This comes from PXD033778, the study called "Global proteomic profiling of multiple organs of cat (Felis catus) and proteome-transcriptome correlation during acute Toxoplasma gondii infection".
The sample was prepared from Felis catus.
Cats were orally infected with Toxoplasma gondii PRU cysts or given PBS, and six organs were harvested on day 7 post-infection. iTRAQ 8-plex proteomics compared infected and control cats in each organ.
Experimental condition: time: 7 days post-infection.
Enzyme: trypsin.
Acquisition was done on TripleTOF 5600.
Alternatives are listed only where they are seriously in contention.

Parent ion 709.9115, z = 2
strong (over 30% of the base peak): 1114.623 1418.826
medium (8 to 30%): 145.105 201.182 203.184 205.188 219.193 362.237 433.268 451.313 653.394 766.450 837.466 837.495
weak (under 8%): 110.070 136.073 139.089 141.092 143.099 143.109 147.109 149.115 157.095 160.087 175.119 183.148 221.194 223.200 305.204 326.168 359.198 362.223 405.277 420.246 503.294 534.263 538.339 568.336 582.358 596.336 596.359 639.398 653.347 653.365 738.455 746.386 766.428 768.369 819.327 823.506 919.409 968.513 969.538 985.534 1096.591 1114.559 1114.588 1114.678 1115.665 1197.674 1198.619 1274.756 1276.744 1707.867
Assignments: 451.313 y1+ | 582.358 y2+ | 653.394 y3+ | 823.506 y5+ | 362.237 b1+ | 433.268 b2+ | 596.336 b3+ | 653.347 b4+ | 766.450 b5+ | 837.466 b6+ | 968.513 b7+ | 969.538 y6-NH3+ | 405.277 a2+ | 568.336 a3+ | 1418.826 p+ | 136.073 Y immonium
Proposed peptides:
1. [+304.2054]-GAYGLAMK[+304.2054]: 0.99
Modifications: an iTRAQ 8-plex tag on the N-terminus and an iTRAQ 8-plex tag on K8; Precursor mass error: -9.0 ppm; Matched intensity: 41%; Bond coverage: 7 of 7; Order not shown by the fragments: none